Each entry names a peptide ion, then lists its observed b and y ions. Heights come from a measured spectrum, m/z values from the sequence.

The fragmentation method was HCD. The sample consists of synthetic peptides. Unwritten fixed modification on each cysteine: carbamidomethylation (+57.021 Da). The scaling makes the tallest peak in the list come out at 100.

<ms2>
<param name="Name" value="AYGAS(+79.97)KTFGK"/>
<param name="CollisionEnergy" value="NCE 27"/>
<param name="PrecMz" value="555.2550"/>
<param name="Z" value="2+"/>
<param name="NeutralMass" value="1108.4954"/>
<mzs>147.113 204.134 235.108 292.129 351.203 363.166 438.205 452.250 519.736 580.345 658.260 747.344 818.381 875.402 963.397</mzs>
<intensities>30 34 56 36 24 6 78 19 78 14 4 16 6 100 10</intensities>
<assignment>"y1" "y2" "b2" "b3" "y3" "b4" "y8(2+)" "y4" "y9(2+)" "y5" "b6" "y6" "y7" "y8" "b9"</assignment>
</ms2>

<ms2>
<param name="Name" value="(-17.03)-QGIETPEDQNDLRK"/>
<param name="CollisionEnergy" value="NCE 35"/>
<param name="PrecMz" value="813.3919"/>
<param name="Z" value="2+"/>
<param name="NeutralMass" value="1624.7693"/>
<mzs>147.113 169.061 282.145 303.214 411.187 416.298 444.730 509.252 512.235 531.325 557.778 608.302 645.368 773.426 888.453 1017.496 1114.549 1215.596 1344.639</mzs>
<intensities>3 2 30 8 19 40 3 3 15 6 55 13 11 26 23 12 100 10 2</intensities>
<assignment>"y1" "b2" "b3" "y2" "b4" "y3" "y7(2+)" "y8(2+)" "b5" "y4" "y9(2+)" "y10(2+)" "y5" "y6" "y7" "y8" "y9" "y10" "y11"</assignment>
</ms2>

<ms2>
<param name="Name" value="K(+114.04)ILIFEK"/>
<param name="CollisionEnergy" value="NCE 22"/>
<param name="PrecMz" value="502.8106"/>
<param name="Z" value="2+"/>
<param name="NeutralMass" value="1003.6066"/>
<mzs>147.113 276.155 356.229 423.224 469.313 536.308 582.397 649.392 729.466 762.476 858.508</mzs>
<intensities>34 22 49 66 30 43 35 100 14 8 21</intensities>
<assignment>"y1" "y2" "b2" "y3" "b3" "y4" "b4" "y5" "b5" "y6" "b6"</assignment>
</ms2>

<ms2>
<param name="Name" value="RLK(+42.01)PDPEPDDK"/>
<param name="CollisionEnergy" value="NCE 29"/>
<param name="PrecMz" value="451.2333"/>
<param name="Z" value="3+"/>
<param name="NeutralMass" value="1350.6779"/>
<mzs>147.113 220.653 237.613 262.140 270.192 326.692 350.661 377.167 440.298 474.219 603.262 652.378 700.315 749.430 815.342 878.473 912.395</mzs>
<intensities>10 18 5 27 6 1 13 7 100 81 4 70 39 4 1 3 3</intensities>
<assignment>"y1" "b3(2+)" "y4(2+)" "y2" "b2" "b5(2+)" "y6(2+)" "y3" "b3" "y4" "y5" "b5" "y6" "b6" "y7" "b7" "y8"</assignment>
</ms2>

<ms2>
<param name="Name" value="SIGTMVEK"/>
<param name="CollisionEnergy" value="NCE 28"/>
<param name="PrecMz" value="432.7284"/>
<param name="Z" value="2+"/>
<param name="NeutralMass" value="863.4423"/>
<mzs>147.113 201.123 258.145 276.155 375.224 490.233 506.264 607.312 664.333</mzs>
<intensities>3 17 6 8 6 1 4 9 100</intensities>
<assignment>"y1" "b2" "b3" "y2" "y3" "b5" "y4" "y5" "y6"</assignment>
</ms2>

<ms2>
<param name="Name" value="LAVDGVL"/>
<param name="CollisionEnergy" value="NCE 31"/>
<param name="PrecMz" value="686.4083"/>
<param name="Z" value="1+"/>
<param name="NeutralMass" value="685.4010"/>
<mzs>132.102 185.128 231.170 284.197 288.192 399.224 403.219 456.245 502.287 555.314 573.324</mzs>
<intensities>2 67 6 16 2 25 3 100 5 19 1</intensities>
<assignment>"y1" "b2" "y2" "b3" "y3" "b4" "y4" "b5" "y5" "b6" "y6"</assignment>
</ms2>

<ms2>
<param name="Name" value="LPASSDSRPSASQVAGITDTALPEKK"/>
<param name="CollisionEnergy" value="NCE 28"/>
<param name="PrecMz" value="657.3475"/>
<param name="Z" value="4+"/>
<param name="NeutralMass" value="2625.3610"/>
<mzs>147.113 211.144 251.155 275.208 282.181 369.213 393.740 451.253 501.303 501.777 535.267 558.319 571.272 578.783 586.830 614.387 622.348 642.813 685.424 686.039 692.347 727.865 753.392 756.376 782.403 786.472 806.082 812.918 814.405 838.433 863.442 901.499 920.955 998.490 1002.547 1006.998 1115.631 1172.652 1243.689 1511.745</mzs>
<intensities>12 21 3 24 9 6 12 6 88 42 6 6 15 9 9 30 12 61 30 33 42 21 12 100 36 24 58 21 6 39 6 42 6 3 70 6 6 27 15 3</intensities>
<assignment>"y1" "b2" "y4(2+)" "y2" "b3" "b4" "y7(2+)" "y8(2+)" "y4" "y9(2+)" "b11(2+)" "y10(2+)" "b6" "b12(2+)" "y11(2+)" "y5" "y12(2+)" "b13(2+)" "y6" "y20(3+)" "b14(2+)" "b15(2+)" "y22(3+)" "b16(2+)" "y23(3+)" "y7" "y24(3+)" "b17(2+)" "b8" "y25(3+)" "b18(2+)" "y8" "b19(2+)" "b10" "y9" "b21(2+)" "y10" "y11" "y12" "b16"</assignment>
</ms2>